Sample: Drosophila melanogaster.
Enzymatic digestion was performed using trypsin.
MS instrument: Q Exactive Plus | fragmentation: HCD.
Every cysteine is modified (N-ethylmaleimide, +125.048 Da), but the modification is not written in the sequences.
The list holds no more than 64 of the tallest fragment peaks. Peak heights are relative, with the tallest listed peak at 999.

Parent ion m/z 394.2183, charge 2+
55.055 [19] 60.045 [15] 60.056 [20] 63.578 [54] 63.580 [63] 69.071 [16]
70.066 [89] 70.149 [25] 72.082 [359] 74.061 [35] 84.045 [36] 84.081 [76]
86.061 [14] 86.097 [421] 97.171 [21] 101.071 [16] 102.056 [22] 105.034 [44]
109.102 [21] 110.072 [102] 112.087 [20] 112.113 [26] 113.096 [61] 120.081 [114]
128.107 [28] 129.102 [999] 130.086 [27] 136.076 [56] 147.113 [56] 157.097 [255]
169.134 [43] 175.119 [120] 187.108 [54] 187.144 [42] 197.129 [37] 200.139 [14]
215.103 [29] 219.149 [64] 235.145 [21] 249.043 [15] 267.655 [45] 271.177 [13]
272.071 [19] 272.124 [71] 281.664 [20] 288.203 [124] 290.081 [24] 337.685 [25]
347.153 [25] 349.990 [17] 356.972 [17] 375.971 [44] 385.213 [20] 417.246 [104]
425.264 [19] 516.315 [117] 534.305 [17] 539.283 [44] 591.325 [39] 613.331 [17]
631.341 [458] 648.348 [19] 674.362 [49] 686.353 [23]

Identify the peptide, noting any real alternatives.
GVDVELR
Confidence: confident
Lower-ranked matches: nothing close

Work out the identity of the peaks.
72.082 is imm. V, 84.045 is imm. E-H2O, 86.097 is imm. L/I, 102.056 is imm. E, 112.087 is imm. R-NH3, 129.102 is a2+, 157.097 is b2+, 175.119 is y1+, 187.108 is int. VD-CO, 215.103 is int. VD, 271.177 is y2-NH3+, 272.124 is b3+, 288.203 is y2+, 385.213 is precursor-H2O++, 417.246 is y3+, 516.315 is y4+, 613.331 is y5-H2O+, 631.341 is y5+